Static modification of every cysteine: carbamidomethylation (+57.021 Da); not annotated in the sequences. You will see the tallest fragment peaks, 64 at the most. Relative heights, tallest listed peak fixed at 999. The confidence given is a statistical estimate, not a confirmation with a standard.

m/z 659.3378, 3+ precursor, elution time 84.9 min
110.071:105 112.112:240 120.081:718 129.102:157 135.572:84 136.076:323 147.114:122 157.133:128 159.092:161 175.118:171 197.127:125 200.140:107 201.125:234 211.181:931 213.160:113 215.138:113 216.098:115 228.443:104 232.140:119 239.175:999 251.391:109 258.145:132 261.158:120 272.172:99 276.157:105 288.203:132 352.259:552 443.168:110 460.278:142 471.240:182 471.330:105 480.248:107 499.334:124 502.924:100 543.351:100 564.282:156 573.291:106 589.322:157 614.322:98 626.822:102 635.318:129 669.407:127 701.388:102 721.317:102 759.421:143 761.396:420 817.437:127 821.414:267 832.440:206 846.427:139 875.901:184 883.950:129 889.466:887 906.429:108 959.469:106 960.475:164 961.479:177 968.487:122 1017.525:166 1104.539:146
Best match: (+26)-VLLFSDGNSQGATAEAIEK
Certainty: 0.85
PTMs: an acetaldehyde adduct on the N-terminus
Monoisotopic mass: 1974.9898 Da
Cleavages seen: 13 of 18
Precursor neutral mass: 1974.992 Da
Order not fixed by the main ion series: V1-L2, S5-D6, G7-N8, T13-A14, A16-I17
Identified fragments: {"Imm-F": 120.08, "y1-H2O": 129.10, "y1": 147.11, "a2": 211.18, "internal SQ": 216.10, "b2": 239.18, "y2-H2O": 258.15, "y2": 276.16, "b3": 352.26, "y4": 460.28, "b4": 499.33, "y5": 589.32, "b6": 701.39, "y7": 761.40, "y8": 832.44, "y9": 889.47, "b9": 959.47, "y10": 1017.53, "y11": 1104.54}

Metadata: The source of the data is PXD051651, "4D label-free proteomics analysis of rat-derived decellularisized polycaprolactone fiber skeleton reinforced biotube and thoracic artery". Source species: Rattus norvegicus. The sample: material: decellularized polycaprolactone fiber reinforced biotube. The digesting enzyme was trypsin. Recorded with HCD fragmentation (instrument: Orbitrap Fusion).